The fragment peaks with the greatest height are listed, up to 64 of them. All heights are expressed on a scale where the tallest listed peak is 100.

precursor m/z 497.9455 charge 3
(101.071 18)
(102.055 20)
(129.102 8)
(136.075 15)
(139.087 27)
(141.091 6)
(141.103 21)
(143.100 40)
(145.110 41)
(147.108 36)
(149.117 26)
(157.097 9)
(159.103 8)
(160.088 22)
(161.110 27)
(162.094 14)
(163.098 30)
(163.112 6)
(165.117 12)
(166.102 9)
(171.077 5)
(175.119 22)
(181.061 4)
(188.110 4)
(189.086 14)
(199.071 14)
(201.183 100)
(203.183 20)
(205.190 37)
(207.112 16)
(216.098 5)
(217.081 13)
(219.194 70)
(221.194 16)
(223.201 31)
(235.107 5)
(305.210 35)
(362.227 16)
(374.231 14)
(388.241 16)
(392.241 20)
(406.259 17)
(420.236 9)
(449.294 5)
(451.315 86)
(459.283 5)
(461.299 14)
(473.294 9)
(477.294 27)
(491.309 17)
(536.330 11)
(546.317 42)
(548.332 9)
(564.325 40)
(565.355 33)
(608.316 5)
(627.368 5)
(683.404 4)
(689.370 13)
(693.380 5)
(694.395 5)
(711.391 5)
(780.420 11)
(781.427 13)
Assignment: [+304.2054]-TASFSENK[+304.2054]
Certainty: secure, 99%
Modifications: an iTRAQ 8-plex tag on the N-terminus and an iTRAQ 8-plex tag on K8 | Molecular formula: C51[13C]14H106N16[15N]2O21 | Theoretical neutral mass: 1490.8190 Da | Mass error: -2.9 ppm | Share of listed intensity explained: 29% | Cleavages seen: 7 of 7 | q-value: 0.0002 | Protein: ATP-citrate synthase (A0A3Q1GYE6) | Protein positions: 428-435 | Measured neutral mass: 1490.815 Da | Residues the ladder does not order: none
Assignments: 102.055 [immonium E], 305.210 [tag ion], 406.259 [b1], 449.294 [a2], 451.315 [y1], 459.283 [b2-H2O], 477.294 [b2], 536.330 [a3], 546.317 [b3-H2O], 548.332 [y2-NH3], 564.325 [b3], 565.355 [y2], 693.380 [b4-H2O], 694.395 [y3], 711.391 [b4], 780.420 [b5-H2O], 781.427 [y4]

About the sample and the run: The biological material was derived from Acanthochromis polyacanthus. The sample: material: whole brain; time: juvenile, 5 weeks old; extract: protein, tryptic peptides, SCX fractionated; mixed channels: control and elevated CO2 (short-term, long-term, inter-generational) for sensitive and tolerant parental phenotypes. Protease for the digest: trypsin. MS/MS acquired on Q Exactive HF.